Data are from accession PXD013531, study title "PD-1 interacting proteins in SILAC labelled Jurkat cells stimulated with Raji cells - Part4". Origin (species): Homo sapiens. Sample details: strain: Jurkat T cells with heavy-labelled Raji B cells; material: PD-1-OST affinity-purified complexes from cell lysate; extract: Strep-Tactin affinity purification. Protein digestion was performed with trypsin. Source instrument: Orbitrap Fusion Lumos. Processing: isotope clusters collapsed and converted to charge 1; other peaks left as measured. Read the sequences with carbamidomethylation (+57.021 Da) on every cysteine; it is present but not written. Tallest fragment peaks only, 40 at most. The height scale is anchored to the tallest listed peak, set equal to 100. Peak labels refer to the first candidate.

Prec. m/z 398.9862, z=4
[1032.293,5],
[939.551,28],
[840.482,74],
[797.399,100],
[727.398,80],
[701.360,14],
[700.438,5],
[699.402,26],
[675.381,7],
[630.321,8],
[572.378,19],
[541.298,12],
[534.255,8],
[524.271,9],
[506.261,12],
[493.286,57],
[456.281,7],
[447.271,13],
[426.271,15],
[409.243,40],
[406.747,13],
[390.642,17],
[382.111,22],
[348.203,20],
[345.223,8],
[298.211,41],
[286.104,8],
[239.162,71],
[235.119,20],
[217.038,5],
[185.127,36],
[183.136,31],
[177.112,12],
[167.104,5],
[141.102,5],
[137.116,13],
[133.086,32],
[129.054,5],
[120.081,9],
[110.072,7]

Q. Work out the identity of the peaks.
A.
| m/z | ion |
|---|---|
| 185.13 | y(1) +R[Label:13C(6)15N(4)] |
| 298.21 | y(2) +L |
| 426.27 | y(3) +Q |
| 541.30 | y(4) +D |
| 493.29 | b(5) |
| 727.40 | b(7) +PH |
| 840.48 | b(8) +L |
| 939.55 | b(9) +V |
| 409.24 | y(3)-NH3 |
| 524.27 | y(4)-NH3 |
| 699.40 | a(7) |
| 235.12 | PH internal |
| 348.20 | PHL internal |
| 447.27 | PHLV internal |
| 675.38 | PHLVLD internal |
| 110.07 | immonium H |

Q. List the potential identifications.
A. AGK[Label:13C(6)15N(2)]LDPHLVLDQLR[Label:13C(6)15N(4)], secure